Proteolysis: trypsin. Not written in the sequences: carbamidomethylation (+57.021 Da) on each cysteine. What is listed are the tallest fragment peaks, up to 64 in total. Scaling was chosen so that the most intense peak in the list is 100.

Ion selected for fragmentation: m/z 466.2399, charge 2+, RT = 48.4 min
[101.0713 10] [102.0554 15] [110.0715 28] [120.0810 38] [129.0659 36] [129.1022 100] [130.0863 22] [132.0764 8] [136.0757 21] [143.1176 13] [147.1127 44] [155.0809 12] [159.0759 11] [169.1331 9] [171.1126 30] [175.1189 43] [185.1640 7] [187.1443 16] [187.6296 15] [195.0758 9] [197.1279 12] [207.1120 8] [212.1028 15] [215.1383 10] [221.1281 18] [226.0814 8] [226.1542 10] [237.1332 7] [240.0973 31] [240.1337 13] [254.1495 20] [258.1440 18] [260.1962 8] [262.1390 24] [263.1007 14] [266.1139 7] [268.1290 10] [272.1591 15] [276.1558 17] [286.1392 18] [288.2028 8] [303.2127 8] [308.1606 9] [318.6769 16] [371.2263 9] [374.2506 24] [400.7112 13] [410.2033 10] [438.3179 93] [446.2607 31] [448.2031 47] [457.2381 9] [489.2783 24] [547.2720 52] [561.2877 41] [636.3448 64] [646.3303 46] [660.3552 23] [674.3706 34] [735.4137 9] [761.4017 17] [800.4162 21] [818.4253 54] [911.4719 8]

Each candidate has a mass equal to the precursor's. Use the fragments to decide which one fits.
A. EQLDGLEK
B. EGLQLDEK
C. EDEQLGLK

A, EQLDGLEK.

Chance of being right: 0.99
Ions assigned: immonium Q at 101.07, a1 at 102.06, y1-H2O at 129.10, y1-NH3 at 130.09, y1 at 147.11, b2-H2O at 240.10, y2-H2O at 258.14, y2 at 276.16, y3-H2O at 371.23, y4 at 446.26, prec-H2O++ at 457.24, y5 at 561.29, y6 at 674.37